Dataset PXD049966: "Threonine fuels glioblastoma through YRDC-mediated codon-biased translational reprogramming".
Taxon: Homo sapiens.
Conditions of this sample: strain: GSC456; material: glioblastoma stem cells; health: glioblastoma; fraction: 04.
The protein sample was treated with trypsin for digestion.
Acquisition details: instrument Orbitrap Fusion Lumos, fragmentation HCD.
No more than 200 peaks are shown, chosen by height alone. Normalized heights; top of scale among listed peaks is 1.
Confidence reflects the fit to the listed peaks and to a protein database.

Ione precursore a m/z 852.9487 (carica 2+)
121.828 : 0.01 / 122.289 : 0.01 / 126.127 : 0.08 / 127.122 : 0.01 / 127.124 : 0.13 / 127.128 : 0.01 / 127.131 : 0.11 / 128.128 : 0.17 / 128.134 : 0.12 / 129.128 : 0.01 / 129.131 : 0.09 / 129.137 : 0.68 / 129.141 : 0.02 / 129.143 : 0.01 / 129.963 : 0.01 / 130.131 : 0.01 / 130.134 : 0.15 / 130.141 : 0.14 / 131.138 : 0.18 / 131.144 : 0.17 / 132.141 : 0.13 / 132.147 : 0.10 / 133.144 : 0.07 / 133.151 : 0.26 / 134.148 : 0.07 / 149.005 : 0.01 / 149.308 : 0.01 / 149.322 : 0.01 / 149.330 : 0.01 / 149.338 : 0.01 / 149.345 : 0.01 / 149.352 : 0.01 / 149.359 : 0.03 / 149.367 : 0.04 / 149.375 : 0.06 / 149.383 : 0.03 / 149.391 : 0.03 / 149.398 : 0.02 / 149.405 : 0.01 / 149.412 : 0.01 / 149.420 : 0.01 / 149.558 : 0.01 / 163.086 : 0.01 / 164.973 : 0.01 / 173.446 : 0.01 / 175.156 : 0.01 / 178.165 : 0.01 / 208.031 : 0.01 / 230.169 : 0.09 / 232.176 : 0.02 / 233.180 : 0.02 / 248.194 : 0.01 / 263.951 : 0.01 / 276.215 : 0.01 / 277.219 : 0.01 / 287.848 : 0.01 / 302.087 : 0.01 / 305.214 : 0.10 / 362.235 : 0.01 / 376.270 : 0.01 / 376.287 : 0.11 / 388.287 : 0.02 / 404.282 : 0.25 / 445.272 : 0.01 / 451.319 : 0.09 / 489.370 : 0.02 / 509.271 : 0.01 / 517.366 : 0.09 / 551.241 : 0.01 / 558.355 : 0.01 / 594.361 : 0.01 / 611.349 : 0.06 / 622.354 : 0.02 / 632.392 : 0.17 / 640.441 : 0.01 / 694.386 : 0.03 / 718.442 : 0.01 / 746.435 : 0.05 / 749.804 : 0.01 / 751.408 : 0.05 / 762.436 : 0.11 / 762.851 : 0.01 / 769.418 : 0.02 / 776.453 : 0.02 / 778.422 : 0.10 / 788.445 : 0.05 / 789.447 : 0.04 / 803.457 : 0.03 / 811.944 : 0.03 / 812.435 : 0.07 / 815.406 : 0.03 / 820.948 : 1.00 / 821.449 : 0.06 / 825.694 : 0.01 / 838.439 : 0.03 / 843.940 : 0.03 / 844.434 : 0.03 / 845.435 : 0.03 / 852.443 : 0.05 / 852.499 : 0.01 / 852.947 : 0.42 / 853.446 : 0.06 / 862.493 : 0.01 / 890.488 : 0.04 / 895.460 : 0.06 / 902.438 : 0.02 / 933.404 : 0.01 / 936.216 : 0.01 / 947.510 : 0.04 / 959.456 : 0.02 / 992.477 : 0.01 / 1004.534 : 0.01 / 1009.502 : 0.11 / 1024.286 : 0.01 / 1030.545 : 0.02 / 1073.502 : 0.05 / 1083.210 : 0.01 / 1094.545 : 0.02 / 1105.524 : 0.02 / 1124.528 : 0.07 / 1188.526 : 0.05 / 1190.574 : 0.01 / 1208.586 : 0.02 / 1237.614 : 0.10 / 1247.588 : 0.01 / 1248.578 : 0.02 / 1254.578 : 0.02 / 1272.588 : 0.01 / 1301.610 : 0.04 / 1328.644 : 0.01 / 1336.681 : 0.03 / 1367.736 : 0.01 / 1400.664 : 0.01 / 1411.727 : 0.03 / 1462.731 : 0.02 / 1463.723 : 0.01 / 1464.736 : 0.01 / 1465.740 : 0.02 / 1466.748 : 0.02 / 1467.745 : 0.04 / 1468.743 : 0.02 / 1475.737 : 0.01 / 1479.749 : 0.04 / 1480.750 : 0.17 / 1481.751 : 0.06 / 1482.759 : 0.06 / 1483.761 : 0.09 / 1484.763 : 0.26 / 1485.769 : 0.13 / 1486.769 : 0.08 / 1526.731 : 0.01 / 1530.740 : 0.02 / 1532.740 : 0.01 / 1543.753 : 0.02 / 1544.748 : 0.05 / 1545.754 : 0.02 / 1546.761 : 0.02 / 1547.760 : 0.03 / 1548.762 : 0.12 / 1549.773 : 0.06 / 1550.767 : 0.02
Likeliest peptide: [+304.2071]-VIDNGSGM[+15.9949]C[+57.0215]K[+304.2071] [very strong]
Mods: a TMTpro tag on the N-terminus, oxidation on M8, carbamidomethylation on C9 and a TMTpro tag on K10 | Molecular formula: C58[13C]14H123N15[15N]4O23S2 | Precursor error: -0.2 ppm | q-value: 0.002 | Specificity: one end was not made by the enzyme
Assigned peaks: 820.95 = precursor-CH4SO(2+), 129.14 = tag reporter, 852.95 = precursor(2+), 133.15 = tag reporter, 404.28 = b(1), 131.14 = tag reporter, 131.14 = tag reporter, 632.39 = b(3), 128.13 = tag reporter, 130.13 = tag reporter, 130.14 = tag reporter, 132.14 = tag reporter, 127.12 = tag reporter, 128.13 = tag reporter, 1009.50 = y(7)-CH4SO, 127.13 = tag reporter, 376.29 = a(1), 1237.61 = y(9)-CH4SO, 132.15 = tag reporter, 305.21 = whole tag, 129.13 = tag reporter, 451.32 = y(1), 517.37 = b(2), 126.13 = tag reporter, 134.15 = tag reporter, 133.14 = tag reporter, 1124.53 = y(8)-CH4SO, 611.35 = y(2), 853.45 = precursor(2+) 13C, 895.46 = y(6)-CH4SO, 821.45 = precursor-CH4SO(2+) 13C, 746.44 = b(4), 1073.50 = y(7), 751.41 = y(4)-CH4SO, 1188.53 = y(8), 1301.61 = y(9), 947.51 = b(7), 890.49 = b(6), 803.46 = b(5), 694.39 = y(3)-CH4SO, 844.43 = precursor-H2O(2+) 13C, 815.41 = y(4), 843.94 = precursor-H2O(2+), 838.44 = y(5)-CH4SO, 959.46 = y(6), 1030.55 = b(8)-CH4SO, 1094.55 = b(8), 1254.58 = b(9), 489.37 = a(2), 129.14 = tag reporter, 902.44 = y(5), 1190.57 = b(9)-CH4SO, 127.13 = tag reporter, 129.14 = tag reporter, 718.44 = a(4), 130.13 = tag reporter, 862.49 = a(6), 127.12 = tag reporter, 129.13 = tag reporter